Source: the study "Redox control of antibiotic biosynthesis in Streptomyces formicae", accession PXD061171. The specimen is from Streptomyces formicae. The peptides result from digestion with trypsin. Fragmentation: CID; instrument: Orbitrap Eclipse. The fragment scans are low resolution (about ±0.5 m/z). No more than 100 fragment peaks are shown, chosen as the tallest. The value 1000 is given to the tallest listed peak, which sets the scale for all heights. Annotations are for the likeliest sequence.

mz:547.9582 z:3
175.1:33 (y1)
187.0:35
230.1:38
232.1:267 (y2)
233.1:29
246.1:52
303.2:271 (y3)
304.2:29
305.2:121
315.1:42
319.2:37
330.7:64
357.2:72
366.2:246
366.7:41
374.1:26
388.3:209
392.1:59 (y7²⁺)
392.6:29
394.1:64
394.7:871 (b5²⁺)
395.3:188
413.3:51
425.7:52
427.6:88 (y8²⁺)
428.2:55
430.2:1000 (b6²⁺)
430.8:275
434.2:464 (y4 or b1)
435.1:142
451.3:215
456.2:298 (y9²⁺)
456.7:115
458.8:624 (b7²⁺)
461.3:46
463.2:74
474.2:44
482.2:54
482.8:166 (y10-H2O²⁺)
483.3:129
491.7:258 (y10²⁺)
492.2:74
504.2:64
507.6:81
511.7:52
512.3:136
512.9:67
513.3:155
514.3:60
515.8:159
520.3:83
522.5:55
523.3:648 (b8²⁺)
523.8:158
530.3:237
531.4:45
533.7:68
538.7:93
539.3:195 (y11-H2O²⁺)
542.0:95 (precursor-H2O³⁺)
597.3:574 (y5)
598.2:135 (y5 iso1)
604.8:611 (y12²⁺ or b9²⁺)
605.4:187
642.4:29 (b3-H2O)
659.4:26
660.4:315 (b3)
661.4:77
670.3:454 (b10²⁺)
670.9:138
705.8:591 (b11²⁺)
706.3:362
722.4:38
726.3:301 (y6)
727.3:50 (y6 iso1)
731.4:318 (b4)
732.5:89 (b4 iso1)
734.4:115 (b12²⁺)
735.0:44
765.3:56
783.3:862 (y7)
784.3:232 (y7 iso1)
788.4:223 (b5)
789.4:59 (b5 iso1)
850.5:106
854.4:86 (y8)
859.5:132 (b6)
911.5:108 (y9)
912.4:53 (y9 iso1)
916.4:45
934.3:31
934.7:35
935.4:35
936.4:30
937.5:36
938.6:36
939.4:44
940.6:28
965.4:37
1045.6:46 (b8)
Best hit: (+304.21)-ELLAGAGEYMAGR
Confidence: 99%
Next best: none in contention
Mods: a TMTpro tag on the N-terminus; Elemental formula: C65[13C]7H117N17[15N]2O22S; Monoisotopic mass: 1640.8517 Da; Intensity explained: 66%; Backbone bonds with an ion: 9 of 12; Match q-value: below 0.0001; Protein match: Phosphoenolpyruvate-protein phosphotransferase (KY5_1120, A0A291Q3P3); Position in protein: 111-123; Organism: Streptomyces formicae; Precursor neutral mass: 1640.853 Da; Residues whose order the peaks leave open: E1-L3, Y9-M10